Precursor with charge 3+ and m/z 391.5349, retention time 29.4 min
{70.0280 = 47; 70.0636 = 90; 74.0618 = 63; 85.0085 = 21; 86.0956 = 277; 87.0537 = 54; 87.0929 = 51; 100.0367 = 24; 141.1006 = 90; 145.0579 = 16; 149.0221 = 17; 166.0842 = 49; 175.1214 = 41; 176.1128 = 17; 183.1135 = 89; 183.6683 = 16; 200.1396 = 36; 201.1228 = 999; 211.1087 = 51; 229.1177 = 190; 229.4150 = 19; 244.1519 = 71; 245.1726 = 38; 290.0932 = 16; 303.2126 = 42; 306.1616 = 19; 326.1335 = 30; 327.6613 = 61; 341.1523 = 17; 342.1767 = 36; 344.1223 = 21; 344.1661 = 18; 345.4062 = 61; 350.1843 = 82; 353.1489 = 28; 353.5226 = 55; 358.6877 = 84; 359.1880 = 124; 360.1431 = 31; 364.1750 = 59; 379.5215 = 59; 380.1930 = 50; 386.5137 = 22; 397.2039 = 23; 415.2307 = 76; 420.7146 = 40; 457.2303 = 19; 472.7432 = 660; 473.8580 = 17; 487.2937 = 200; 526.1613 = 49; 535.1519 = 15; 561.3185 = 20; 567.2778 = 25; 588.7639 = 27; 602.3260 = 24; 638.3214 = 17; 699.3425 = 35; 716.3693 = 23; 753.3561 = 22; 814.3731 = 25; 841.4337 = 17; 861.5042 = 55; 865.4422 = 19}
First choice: DLDLNDPSKR (confidence 0.99)
Elemental formula: C48H81N15O19; Monoisotopic mass: 1171.5833 Da; Explained intensity: 62%; Backbone bonds with an ion: 7 of 9; From protein: Large ribosomal subunit protein uL1 (rpl1P, I3R885); Position in protein: 33-42; Species: Haloferax mediterranei
What each peak is:
{70.0280 = 47 none; 70.0636 = 90 imm P; 74.0618 = 63 none; 85.0085 = 21 none; 86.0956 = 277 imm L/I; 87.0537 = 54 none; 87.0929 = 51 none; 100.0367 = 24 none; 141.1006 = 90 none; 145.0579 = 16 none; 149.0221 = 17 none; 166.0842 = 49 none; 175.1214 = 41 y1; 176.1128 = 17 none; 183.1135 = 89 none; 183.6683 = 16 none; 200.1396 = 36 none; 201.1228 = 999 a2; 211.1087 = 51 b2-H2O; 229.1177 = 190 b2; 229.4150 = 19 none; 244.1519 = 71 y4 2+; 245.1726 = 38 none; 290.0932 = 16 none; 303.2126 = 42 y2; 306.1616 = 19 none; 326.1335 = 30 b3-H2O; 327.6613 = 61 none; 341.1523 = 17 none; 342.1767 = 36 none; 344.1223 = 21 none; 344.1661 = 18 none; 345.4062 = 61 none; 350.1843 = 82 none; 353.1489 = 28 none; 353.5226 = 55 none; 358.6877 = 84 y6 2+; 359.1880 = 124 none; 360.1431 = 31 none; 364.1750 = 59 none; 379.5215 = 59 none; 380.1930 = 50 none; 386.5137 = 22 none; 397.2039 = 23 none; 415.2307 = 76 y7 2+; 420.7146 = 40 none; 457.2303 = 19 b4; 472.7432 = 660 y8 2+; 473.8580 = 17 none; 487.2937 = 200 y4; 526.1613 = 49 none; 535.1519 = 15 none; 561.3185 = 20 none; 567.2778 = 25 none; 588.7639 = 27 none; 602.3260 = 24 y5; 638.3214 = 17 none; 699.3425 = 35 y6-NH3; 716.3693 = 23 y6; 753.3561 = 22 none; 814.3731 = 25 none; 841.4337 = 17 none; 861.5042 = 55 none; 865.4422 = 19 none}

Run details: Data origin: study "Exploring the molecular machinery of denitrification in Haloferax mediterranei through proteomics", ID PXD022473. Species of origin: Haloferax mediterranei ATCC 33500. Recorded for this sample: strain: R-4 (ATCC 33500); material: membrane fraction (detergent micelles); genotype: wild type; treatment: anaerobic with 50 mM nitrate (denitrifying); time: 6 days anaerobic incubation; medium: 20% salt water with 0.5% yeast extract; extract: Triton X-100 solubilised membrane proteins; method: reversed-phase peptide LC, positive ESI QTOF, Auto MS/MS. The sample was digested using trypsin. The fragmentation method was CID.